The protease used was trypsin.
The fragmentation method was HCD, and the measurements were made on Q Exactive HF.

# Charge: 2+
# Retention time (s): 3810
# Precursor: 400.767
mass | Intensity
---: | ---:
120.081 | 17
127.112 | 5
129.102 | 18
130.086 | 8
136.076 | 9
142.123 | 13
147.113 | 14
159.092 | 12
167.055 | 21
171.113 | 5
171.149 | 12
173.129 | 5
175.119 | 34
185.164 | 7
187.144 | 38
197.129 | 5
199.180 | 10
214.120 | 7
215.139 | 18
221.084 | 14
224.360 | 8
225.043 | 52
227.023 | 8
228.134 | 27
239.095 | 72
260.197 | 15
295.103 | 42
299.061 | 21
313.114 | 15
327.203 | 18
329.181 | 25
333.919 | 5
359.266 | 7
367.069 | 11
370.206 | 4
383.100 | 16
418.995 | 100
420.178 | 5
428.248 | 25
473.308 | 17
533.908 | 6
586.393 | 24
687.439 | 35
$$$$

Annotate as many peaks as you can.
147.11 [y1]; 260.20 [y2]; 359.27 [y3]; 473.31 [y4]; 586.39 [y5]; 687.44 [y6]; 215.14 [b2]; 129.10 [y1-H2O]; 130.09 [y1-NH3]; 197.13 [b2-H2O]; 187.14 [a2]; 327.20 [int LNV]; 329.18 [int TLN]; 428.25 [int TLNV]

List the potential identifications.
ITLNVIK
Posterior probability: 99%
Other possibilities: none

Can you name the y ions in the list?
y1, y2, y3, y4, y5 and y6.

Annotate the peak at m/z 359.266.
m/z 359.266 is labelled y3, which refers to the last 3 residues (VIK), charge 1+.

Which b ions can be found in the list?
b2.